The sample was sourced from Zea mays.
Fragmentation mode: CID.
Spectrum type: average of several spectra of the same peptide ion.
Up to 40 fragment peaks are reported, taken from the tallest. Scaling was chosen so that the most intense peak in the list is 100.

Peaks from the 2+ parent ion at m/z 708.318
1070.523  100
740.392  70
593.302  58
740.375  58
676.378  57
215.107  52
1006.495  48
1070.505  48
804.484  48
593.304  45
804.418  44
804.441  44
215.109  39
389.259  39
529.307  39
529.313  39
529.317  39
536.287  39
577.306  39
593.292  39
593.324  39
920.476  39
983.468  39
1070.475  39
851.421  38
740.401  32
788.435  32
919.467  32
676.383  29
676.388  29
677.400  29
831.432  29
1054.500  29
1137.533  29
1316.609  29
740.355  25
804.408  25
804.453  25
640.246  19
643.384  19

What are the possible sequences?
  VDMSDQFGM[Oxidation]TLR: 99%

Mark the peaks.
215.107: b2, 389.259: y3, 529.313: y5-CH4SO, 536.287: y4, 593.304: y5, 676.383: y6-CH4SO, 740.375: y6, 804.441: y7-CH4SO, 851.421: y7-NH3, 919.467: y8-CH4SO, 983.468: y8, 1006.495: y9-CH4SO, 1070.505: y9, 1137.533: y10-CH4SO, 1316.609: y11